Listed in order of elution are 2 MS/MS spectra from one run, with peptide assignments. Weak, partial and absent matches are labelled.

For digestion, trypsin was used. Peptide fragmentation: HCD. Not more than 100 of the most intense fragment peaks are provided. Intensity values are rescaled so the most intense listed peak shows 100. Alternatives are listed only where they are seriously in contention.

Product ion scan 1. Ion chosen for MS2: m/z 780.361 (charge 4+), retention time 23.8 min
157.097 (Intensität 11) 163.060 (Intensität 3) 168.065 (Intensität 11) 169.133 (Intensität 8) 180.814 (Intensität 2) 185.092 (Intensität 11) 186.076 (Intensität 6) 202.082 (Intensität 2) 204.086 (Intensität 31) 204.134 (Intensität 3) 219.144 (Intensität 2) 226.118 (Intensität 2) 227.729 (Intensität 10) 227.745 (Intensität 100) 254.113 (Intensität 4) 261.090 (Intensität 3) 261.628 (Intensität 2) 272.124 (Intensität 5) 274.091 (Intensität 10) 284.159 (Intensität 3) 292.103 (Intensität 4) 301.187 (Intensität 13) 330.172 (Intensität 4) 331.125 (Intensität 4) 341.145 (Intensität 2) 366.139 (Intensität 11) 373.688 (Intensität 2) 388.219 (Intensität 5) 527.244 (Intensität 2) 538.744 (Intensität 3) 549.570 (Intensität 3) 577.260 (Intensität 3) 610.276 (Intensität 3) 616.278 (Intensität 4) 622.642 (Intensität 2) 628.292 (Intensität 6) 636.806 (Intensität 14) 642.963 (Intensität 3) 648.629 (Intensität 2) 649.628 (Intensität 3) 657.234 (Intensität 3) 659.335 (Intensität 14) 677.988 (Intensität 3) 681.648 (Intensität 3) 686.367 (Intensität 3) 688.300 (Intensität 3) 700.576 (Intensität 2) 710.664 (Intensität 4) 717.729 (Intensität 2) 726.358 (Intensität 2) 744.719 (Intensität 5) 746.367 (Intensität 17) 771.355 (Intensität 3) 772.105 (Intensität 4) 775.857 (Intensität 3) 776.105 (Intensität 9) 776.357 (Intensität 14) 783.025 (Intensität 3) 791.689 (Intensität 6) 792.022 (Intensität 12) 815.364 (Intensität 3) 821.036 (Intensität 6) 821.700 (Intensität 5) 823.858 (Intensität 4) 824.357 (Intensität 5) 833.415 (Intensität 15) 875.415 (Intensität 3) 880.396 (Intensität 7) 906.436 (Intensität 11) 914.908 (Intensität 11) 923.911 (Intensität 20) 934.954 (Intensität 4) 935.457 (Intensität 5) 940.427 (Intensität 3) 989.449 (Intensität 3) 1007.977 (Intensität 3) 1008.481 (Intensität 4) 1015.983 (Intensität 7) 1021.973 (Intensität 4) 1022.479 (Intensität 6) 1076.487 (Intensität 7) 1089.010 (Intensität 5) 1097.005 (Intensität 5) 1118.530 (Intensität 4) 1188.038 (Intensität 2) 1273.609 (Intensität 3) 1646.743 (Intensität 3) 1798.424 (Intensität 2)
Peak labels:
157.097  a2
185.092  b2
204.134  y2
254.113  b3-H2O
272.124  b3
284.159  y3-NH3
301.187  y3
330.172  y7²⁺
331.125  internal-SNE
373.688  y8²⁺
388.219  y4
527.244  internal-PVSNE
538.744  y11²⁺
549.570  b17³⁺
616.278  b19³⁺
628.292  y13-NH3²⁺
636.806  y13²⁺
648.629  b20³⁺
659.335  y7
681.648  b21³⁺
710.664  b22³⁺
746.367  y8
775.857  prec-H2O⁴⁺
776.105  prec-NH3⁴⁺
776.357  prec-NH3⁴⁺ iso1
791.689  b24³⁺
792.022  b24³⁺ iso1
823.858  b17²⁺
824.357  b17²⁺ iso1
875.415  y9
880.396  b18²⁺
914.908  b19-H2O²⁺
923.911  b19²⁺
989.449  y10
1021.973  b21²⁺
1022.479  b21²⁺ iso1
1076.487  y11
Suggested sequence: SPSPSSPAAVN[+0.9840]HHSSSDISPVSNESPSSSPGK (70%); alternatively other (30%)

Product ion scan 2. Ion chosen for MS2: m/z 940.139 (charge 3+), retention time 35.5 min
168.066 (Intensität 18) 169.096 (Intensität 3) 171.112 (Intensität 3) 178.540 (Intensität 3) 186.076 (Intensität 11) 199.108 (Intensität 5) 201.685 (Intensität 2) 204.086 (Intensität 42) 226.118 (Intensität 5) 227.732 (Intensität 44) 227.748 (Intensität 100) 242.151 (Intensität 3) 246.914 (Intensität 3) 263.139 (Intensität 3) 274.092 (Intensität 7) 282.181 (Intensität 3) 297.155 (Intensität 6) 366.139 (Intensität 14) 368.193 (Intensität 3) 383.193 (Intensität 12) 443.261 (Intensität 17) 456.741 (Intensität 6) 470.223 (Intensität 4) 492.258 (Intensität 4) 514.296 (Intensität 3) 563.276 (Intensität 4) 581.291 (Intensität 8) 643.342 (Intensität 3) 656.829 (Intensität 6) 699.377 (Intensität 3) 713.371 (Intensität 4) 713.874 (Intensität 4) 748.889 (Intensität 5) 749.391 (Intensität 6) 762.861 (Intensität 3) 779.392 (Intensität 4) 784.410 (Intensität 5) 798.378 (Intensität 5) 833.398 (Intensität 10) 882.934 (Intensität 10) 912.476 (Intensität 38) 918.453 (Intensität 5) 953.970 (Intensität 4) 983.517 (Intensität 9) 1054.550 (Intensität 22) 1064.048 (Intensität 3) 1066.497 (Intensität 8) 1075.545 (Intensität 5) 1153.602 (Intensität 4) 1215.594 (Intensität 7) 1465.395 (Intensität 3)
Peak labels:
226.118  internal-PAG
242.151  internal-AAV
282.181  internal-PLA
297.155  internal-APQ
368.193  internal-APQA
383.193  b4
443.261  y4
456.741  y9²⁺
470.223  internal-PATEA
492.258  y10²⁺
514.296  y5
563.276  b6-H2O
581.291  b6
643.342  y6
779.392  b8
912.476  y9
983.517  y10
1054.550  y11
1075.545  b12
1153.602  y12
1215.594  b14-H3PO4
Suggested sequence: PSPTPTPTPAGAAS[+79.9663]PLAAVAAPATEAPQAK (90%)
Chemical formula: C121H197N32O43P